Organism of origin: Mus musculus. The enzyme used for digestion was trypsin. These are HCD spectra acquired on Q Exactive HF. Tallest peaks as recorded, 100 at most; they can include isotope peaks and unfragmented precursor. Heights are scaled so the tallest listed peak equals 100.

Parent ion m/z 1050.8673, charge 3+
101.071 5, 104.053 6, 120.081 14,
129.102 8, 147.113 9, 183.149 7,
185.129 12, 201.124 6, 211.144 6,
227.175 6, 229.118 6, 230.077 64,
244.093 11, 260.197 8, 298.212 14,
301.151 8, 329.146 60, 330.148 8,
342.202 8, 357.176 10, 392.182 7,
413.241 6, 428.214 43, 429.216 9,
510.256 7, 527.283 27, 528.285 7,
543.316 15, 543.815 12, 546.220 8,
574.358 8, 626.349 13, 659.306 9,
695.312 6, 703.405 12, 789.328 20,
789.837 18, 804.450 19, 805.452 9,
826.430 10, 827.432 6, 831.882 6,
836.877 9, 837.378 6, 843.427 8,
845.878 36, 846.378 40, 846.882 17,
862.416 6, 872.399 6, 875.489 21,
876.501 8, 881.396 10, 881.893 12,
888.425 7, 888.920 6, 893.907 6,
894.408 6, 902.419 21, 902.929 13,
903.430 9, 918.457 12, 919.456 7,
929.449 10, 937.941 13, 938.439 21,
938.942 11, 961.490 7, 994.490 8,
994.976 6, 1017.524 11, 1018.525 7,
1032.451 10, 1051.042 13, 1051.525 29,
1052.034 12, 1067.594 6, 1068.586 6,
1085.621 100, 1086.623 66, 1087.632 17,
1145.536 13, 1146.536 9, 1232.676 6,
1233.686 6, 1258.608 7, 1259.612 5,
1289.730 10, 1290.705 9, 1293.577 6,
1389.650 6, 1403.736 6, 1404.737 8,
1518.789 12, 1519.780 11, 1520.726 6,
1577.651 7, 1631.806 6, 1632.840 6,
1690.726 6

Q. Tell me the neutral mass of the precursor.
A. Neutral mass: 3149.580 Da; formula: (m/z − 1.00728) × 3.

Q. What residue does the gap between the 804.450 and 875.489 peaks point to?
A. The step is 71.039; alanine (A) has residue mass 71.037 and matches it.

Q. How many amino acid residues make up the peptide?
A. It has 28 residues.

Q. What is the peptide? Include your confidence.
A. DNVVVVYEVLEEMLDNGFPLATESNILK
Confidence: near certain, 99%

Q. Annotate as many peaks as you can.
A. y1 147.113, y2 260.197, y5 574.358, y6 703.405, y7 804.450, y8 875.489, y10 1085.621, y10^2 543.316, y11 1232.676, y12 1289.730, y13 1403.736, y14 1518.789, b2 230.077, b3 329.146, b4 428.214, b5 527.283, b6 626.349, b8 918.457, b9 1017.524, b14 1632.840, y1-H2O 129.102, y10-H2O 1067.594, y10-NH3 1068.586, b5-NH3 510.256, a3 301.151, internal PL-CO 183.149, internal LA 185.129, internal EV-CO 201.124, internal PL 211.144, internal IL 227.175, internal EV 229.118, internal VVV 298.212, internal EVL 342.202, internal VYE 392.182, imm M 104.053, imm F 120.081, b3 iso1 330.148, b4 iso1 429.216, b5 iso1 528.285, y10^2 iso1 543.815, y7 iso1 805.452, b8 iso1 919.456, b9 iso1 1018.525, y10 iso1 1086.623, y10 iso2 1087.632, y11 iso1 1233.686, y13 iso1 1404.737, y14 iso1 1519.780

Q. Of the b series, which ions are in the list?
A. b2, b3, b4, b5, b6, b8, b9 and b14.

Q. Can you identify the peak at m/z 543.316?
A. The peak at m/z 543.316 is the ion y10^2, which here means the last 10 residues (PLATESNILK), charge 2+.